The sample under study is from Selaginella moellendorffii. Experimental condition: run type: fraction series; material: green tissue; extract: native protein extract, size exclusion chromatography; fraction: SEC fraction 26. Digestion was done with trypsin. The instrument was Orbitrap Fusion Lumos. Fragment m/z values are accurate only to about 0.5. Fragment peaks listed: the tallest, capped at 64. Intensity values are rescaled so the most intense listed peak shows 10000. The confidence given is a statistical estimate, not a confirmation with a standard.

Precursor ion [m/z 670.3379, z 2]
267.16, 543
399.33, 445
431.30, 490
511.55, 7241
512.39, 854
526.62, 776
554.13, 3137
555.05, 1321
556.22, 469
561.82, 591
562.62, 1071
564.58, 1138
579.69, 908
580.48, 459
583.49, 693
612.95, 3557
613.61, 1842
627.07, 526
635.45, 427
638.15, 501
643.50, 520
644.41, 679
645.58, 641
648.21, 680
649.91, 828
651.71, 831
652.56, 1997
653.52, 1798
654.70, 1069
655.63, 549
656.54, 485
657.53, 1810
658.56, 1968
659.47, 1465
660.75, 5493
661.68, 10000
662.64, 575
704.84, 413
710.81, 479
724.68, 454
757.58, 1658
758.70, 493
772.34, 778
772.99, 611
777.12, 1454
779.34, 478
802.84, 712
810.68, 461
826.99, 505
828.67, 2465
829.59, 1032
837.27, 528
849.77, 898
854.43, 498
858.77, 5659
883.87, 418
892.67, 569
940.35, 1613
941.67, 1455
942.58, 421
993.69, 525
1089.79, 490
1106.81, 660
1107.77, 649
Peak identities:
757.58 y7
828.67 y8
941.67 y9
564.58 y10^2
612.95 y11^2
399.33 b3
583.49 b5
993.69 b9
1106.81 b10
554.13 b10^2
810.68 y8-18
652.56 b6-18 or y6-18
661.68 prec-18^2
758.70 y7 M+1
829.59 y8 M+1
942.58 y9 M+1
Putative peptide: DPWLASHADLSK
Probability correct: 98%
Modifications: none | Formula: C60H90N16O19 | Calculated mass: 1338.6568 Da | Mass error: +3.3 ppm | Intensity explained: 36% | Bonds covered: 7 of 11 | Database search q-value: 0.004